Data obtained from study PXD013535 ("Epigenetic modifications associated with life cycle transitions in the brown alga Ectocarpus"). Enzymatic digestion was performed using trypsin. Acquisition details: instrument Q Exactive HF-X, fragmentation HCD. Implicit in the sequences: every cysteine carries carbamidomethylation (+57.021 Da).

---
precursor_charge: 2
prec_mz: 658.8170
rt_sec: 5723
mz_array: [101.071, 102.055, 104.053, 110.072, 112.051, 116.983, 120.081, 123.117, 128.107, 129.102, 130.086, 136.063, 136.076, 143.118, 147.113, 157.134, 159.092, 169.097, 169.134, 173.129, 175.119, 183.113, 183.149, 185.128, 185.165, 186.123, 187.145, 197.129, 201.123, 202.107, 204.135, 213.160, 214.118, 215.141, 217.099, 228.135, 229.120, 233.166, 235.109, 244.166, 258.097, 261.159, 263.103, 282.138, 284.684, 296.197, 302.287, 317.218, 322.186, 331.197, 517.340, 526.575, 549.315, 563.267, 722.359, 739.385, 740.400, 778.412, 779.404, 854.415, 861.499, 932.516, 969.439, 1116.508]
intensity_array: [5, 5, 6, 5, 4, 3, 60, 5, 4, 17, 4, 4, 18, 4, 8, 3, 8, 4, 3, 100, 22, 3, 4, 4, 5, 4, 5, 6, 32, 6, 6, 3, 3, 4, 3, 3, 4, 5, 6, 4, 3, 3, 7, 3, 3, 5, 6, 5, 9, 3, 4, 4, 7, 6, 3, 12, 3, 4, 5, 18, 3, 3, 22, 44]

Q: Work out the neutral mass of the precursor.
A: Neutral mass: 1315.619 Da; formula: (m/z − 1.00728) × 2.

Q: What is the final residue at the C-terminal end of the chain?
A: R = arginine.

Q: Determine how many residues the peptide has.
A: 10 residues long.

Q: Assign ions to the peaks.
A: 175.12 = y1 +R | 322.19 = y2 +F | 549.32 = y4 +NI | 739.39 = y5 +W[Trp->Kynurenin] | 854.42 = y6 +D | 969.44 = y7 +D | 1116.51 = y8 +F | 201.12 = b2 +SI | 722.36 = y5-NH3 | 183.11 = b2-H2O | 173.13 = a2 | 228.14 = internal NI | 233.17 = internal IF-CO | 235.11 = internal FD-CO | 261.16 = internal IF | 263.10 = internal FD | 120.08 = F immonium | 159.09 = W immonium

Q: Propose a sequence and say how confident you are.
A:
1. SIFDDW[Trp->Kynurenin]NIFR (confidence 90%)